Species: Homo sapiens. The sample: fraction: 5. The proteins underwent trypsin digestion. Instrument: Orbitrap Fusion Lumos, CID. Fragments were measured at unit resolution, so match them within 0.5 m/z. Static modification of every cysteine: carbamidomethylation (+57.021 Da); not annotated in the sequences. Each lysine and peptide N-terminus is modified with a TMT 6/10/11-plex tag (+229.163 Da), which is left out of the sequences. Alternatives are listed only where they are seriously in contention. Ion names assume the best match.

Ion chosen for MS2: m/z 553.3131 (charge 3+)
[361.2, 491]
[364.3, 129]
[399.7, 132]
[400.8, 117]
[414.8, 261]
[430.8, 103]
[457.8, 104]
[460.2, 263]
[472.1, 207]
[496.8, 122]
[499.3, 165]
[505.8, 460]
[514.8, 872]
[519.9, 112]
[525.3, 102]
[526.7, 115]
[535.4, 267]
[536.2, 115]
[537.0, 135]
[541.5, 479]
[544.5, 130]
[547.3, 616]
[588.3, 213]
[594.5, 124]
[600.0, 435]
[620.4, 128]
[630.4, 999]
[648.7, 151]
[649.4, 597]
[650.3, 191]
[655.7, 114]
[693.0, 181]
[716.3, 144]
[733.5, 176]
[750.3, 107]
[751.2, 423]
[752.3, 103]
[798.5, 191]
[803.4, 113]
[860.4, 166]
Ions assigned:
- 361.2: y3
- 430.8: y8^2
- 460.2: y4
- 499.3: b3
- 514.8: y10^2
- 547.3: prec-18^3
- 588.3: y5
- 600.0: b10^2
- 649.4: b11^2
- 693.0: b12^2
- 716.3: y6
- 733.5: b13-18^2
- 798.5: b6
- 803.4: y7
- 860.4: y8
Best hit: VAVMPAGSQQVSVR
Estimated confidence: 99%
Modified residues: only the fixed ones | Error: -0.6 ppm | Matched intensity: 47% | From protein: Starch-binding domain-containing protein 1 (STBD1, O95210) | Taxon: Homo sapiens | Measured neutral mass: 1656.917 Da